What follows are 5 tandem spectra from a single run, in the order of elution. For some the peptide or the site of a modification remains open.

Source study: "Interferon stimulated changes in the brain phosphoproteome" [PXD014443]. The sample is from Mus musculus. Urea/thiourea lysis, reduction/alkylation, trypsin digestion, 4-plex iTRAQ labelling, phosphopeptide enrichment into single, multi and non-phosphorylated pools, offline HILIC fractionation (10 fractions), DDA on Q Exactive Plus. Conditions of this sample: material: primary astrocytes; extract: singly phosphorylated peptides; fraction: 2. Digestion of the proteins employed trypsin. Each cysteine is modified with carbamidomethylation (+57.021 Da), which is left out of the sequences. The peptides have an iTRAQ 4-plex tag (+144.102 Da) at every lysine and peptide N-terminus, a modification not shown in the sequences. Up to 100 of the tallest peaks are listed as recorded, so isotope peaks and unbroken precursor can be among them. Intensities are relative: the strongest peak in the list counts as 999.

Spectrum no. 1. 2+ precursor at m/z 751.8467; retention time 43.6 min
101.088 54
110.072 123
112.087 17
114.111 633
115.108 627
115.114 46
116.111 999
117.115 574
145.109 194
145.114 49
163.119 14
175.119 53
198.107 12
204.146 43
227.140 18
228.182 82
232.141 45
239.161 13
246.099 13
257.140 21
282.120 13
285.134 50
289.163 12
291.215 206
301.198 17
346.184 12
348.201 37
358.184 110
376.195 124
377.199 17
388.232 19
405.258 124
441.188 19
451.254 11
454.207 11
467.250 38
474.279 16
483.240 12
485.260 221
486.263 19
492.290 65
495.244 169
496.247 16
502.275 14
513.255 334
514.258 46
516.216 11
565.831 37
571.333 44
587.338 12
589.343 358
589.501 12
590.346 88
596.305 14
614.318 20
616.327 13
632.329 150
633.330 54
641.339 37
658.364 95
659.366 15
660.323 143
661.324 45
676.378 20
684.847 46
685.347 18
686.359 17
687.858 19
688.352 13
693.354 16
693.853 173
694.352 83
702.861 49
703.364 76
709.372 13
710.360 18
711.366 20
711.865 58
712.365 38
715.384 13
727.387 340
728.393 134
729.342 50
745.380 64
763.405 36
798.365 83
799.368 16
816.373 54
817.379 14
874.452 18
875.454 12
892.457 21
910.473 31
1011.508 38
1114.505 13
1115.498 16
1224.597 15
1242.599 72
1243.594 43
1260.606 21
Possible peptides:
  SGSHFS[Phospho]SPSNK (possible)
  SGSHFSS[Phospho]PSNK (possible)
These differ only in where the modification sits.
Source protein: Histone-lysine N-methyltransferase SETD2 (Setd2, E9Q5F9)
Peak annotations for the leading candidate: y1 at 291.215, y2 at 405.258, y3 at 492.290, y4 at 589.343, y5 at 676.378, b1 at 232.141, b2 at 289.163, b3 at 376.195, b4 at 513.255, b5 at 660.323, y2-17 at 388.232, y3-18 at 474.279, y4-18 at 571.333, y5-18 at 658.364, b3-18 at 358.184, b4-18 at 495.244, b6-98 at 729.342, b7-98 at 816.373, b10-98 at 1114.505, a1 at 204.146, a3 at 348.201, a4 at 485.260, a5 at 632.329, parent-98^2 at 702.861, int(HF-28) at 257.140, int(GSH) at 282.120, int(HF) at 285.134, immonium H at 110.072, tag ion at 145.109, tag reporter at 114.111, tag reporter at 115.108, tag reporter at 115.114, tag reporter at 116.111, tag reporter at 117.115, b3 13C at 377.199, a4 13C at 486.263, b4-18 13C at 496.247, b4 13C at 514.258, y4 13C at 590.346, a5 13C at 633.330, y5-18 13C at 659.366, b5 13C at 661.324, parent-98^2 13C at 703.364, b7-98 13C at 817.379, b10-98 13C at 1115.498

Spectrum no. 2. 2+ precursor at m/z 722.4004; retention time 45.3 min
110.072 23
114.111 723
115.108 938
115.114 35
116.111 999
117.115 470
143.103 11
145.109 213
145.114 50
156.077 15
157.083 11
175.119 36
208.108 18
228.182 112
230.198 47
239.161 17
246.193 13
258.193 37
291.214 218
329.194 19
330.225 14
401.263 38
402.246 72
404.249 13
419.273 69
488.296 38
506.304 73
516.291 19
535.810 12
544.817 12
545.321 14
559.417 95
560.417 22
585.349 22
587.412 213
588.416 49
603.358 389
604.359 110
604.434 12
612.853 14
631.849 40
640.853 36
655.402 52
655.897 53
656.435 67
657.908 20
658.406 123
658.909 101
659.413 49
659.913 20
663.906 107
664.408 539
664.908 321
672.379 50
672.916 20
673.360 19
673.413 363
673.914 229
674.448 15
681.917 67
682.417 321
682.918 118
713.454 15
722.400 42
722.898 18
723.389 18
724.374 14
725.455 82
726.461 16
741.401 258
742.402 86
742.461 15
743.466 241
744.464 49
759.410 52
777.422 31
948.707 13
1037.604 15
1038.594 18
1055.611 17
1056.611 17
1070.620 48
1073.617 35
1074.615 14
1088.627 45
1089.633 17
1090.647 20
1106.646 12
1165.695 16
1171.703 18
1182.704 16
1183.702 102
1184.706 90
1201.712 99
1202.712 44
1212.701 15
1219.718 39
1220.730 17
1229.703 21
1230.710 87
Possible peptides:
  LGKSS[Phospho]PSQK (possible)
  IGKSS[Phospho]PSQK (possible)
I/L variants: identical fragment masses.
Peak annotations for the leading candidate: y1 at 291.214, y2 at 419.273, y3 at 506.304, y4 at 603.358, b1 at 258.193, b3 at 587.412, b4 at 674.448, y2-18 at 401.263, y2-17 at 402.246, y3-18 at 488.296, y4-18 at 585.349, y5-98 at 672.379, y6-98 at 759.410, y8-98 at 1088.627, y8-98^2 at 544.817, b4-18 at 656.435, b5-98 at 743.466, b8-98 at 1055.611, a1 at 230.198, a3 at 559.417, parent-98^2 at 673.413, parent^2 at 722.400, int(GK) at 330.225, tag ion at 145.109, tag reporter at 114.111, tag reporter at 115.108, tag reporter at 115.114, tag reporter at 116.111, tag reporter at 117.115, y8-98^2 13C at 545.321, a3 13C at 560.417, b3 13C at 588.416, y4 13C at 604.359, parent-98^2 13C at 673.914, parent^2 13C at 722.898, b5-98 13C at 744.464, b8-98 13C at 1056.611, y8-98 13C at 1089.633

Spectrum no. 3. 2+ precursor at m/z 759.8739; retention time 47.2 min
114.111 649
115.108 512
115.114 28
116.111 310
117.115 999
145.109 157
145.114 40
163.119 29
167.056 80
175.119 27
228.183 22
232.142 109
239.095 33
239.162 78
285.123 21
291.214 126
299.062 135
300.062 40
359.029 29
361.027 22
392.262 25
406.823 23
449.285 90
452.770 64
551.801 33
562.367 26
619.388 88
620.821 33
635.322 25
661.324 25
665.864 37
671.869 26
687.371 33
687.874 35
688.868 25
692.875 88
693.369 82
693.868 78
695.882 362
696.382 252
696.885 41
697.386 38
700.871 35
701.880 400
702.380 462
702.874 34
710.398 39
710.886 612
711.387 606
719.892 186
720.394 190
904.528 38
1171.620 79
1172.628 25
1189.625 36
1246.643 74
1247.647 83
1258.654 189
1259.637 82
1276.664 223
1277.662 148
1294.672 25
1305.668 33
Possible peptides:
  SSS[Phospho]EERGLGTK (likely)
  SS[Phospho]SEERGLGTK (unlikely)
These differ only in where the modification sits.
Source protein: Nuclear speckle splicing regulatory protein 1 (Nsrp1, Q5NCR9)
Peak annotations for the leading candidate: y1 at 291.214, y2 at 392.262, y3 at 449.285, y4 at 562.367, y5 at 619.388, y7 at 904.528, y7^2 at 452.770, b1 at 232.142, y9-98^2 at 551.801, y10-98 at 1189.625, parent-98^2 at 710.886, tag ion at 145.109, tag reporter at 114.111, tag reporter at 115.108, tag reporter at 115.114, tag reporter at 116.111, tag reporter at 117.115, parent-98^2 13C at 711.387

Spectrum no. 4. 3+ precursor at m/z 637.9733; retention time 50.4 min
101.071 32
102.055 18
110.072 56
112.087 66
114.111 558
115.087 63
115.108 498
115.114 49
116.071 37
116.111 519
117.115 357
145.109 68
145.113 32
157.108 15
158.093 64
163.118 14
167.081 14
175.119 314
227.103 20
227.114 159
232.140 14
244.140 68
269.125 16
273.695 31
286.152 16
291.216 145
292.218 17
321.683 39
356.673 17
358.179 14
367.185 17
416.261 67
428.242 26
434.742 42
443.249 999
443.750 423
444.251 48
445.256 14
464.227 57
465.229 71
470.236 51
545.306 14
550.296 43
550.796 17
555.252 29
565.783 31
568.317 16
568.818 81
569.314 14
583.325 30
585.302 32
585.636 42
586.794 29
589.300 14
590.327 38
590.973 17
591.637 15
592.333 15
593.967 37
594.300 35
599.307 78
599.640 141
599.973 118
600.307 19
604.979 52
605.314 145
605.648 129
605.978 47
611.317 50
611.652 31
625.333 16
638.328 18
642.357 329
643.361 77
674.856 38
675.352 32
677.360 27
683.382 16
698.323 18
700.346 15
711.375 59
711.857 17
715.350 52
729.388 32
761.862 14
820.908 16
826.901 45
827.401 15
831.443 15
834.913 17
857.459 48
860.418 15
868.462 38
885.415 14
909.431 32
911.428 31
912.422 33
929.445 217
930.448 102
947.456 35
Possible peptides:
  TES[Phospho]RDVDSRPEIQR (probable)
  T[Phospho]ESRDVDSRPEIQR (unlikely)
These differ only in where the modification sits.
Source protein: CKLF-like MARVEL transmembrane domain-containing protein 4 (Cmtm4, Q8CJ61)
Residues whose order the peaks leave open: T1-D5, V6-D7, S8-R9, I12-Q13
Peak annotations for the leading candidate: y1 at 175.119, y3 at 416.261, y4 at 545.306, y5 at 642.357, y5^2 at 321.683, y7^2 at 443.249, y9^2 at 550.296, y1-18 at 157.108, y1-17 at 158.093, y2-17 at 286.152, y5-17 at 625.333, y7-17 at 868.462, b5-98 at 715.350, b5-98^2 at 358.179, b7-98 at 929.445, b7-98^2 at 465.229, b9-98^2 at 586.794, parent-98^3 at 605.314, int(PE) at 227.103, int(SR) at 244.140, int(SRPE) at 470.236, immonium Q at 101.071, immonium E at 102.055, immonium R-17 at 112.087, tag ion at 145.109, tag reporter at 114.111, tag reporter at 115.108, tag reporter at 115.114, tag reporter at 116.111, tag reporter at 117.115, y7^2 13C at 443.750, y7^2 13C2 at 444.251, y9^2 13C at 550.796, parent-98^3 13C at 605.648, parent-98^3 13C2 at 605.978, y5 13C at 643.361, b7-98 13C at 930.448

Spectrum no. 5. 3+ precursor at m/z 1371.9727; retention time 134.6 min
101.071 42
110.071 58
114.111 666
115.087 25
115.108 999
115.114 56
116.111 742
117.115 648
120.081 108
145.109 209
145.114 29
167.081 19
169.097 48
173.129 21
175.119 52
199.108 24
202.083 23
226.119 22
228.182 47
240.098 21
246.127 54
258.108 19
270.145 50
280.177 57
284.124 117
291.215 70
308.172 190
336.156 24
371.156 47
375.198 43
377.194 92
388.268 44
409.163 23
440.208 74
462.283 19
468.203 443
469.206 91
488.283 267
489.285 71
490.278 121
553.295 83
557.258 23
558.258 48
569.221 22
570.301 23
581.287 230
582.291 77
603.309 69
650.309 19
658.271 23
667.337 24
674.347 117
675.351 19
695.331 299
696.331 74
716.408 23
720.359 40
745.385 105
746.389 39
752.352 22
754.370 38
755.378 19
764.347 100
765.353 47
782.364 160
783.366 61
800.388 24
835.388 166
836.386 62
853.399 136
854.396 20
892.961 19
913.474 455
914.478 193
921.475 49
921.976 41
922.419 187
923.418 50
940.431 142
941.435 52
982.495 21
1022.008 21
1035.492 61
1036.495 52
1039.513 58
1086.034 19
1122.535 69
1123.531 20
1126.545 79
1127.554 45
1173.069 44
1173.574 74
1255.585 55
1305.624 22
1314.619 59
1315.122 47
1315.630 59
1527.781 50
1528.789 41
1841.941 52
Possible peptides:
  YCINSASLSFTPADSSEAEGSGIKESGS[Phospho]PAAADRAEL (confident)
Source protein: Methionine-R-sulfoxide reductase B3, mitochondrial (Msrb3, Q8BU85)
Residues whose order the peaks leave open: L8-S28, P29-A30, R34-L37
Peak annotations: y4 at 488.283, y5 at 603.309, y6 at 674.347, y7 at 745.385, y9 at 913.474, b1 at 308.172, b2 at 468.203, b3 at 581.287, b4 at 695.331, b5 at 782.364, b6 at 853.399, b7 at 940.431, y10-98 at 982.495, y11-98 at 1039.513, y12-98 at 1126.545, y13-98 at 1255.585, y14-98 at 1527.781, y17-98^2 at 892.961, y18-98 at 1841.941, y18-98^2 at 921.475, y21-98^2 at 1086.034, y23-98^2 at 1173.069, y26-98^2 at 1314.619, b5-18 at 764.347, b6-18 at 835.388, b7-18 at 922.419, b9-18 at 1122.535, a1 at 280.177, a2 at 440.208, a3 at 553.295, a4 at 667.337, a5 at 754.370, int(PA) at 169.097, int(TP) at 199.108, int(NS) at 202.083, int(AEG-18) at 240.098, int(AEG) at 258.108, int(TPA) at 270.145, int(PAD) at 284.124, int(SFT) at 336.156, int(PADS) at 371.156, immonium F at 120.081, tag ion at 145.109, tag reporter at 114.111, tag reporter at 115.108, tag reporter at 115.114, tag reporter at 116.111, tag reporter at 117.115, b2 13C at 469.206, y4 13C at 489.285, b3 13C at 582.291, y6 13C at 675.351, b4 13C at 696.331, y7 13C at 746.389, a5 13C at 755.378, b5-18 13C at 765.353, b5 13C at 783.366, b6-18 13C at 836.386, b6 13C at 854.396, y9 13C at 914.478, y18-98^2 13C at 921.976, b7-18 13C at 923.418, b7 13C at 941.435, b9-18 13C at 1123.531, y12-98 13C at 1127.554, y23-98^2 13C at 1173.574, y26-98^2 13C at 1315.122, y26-98^2 13C2 at 1315.630, y14-98 13C at 1528.789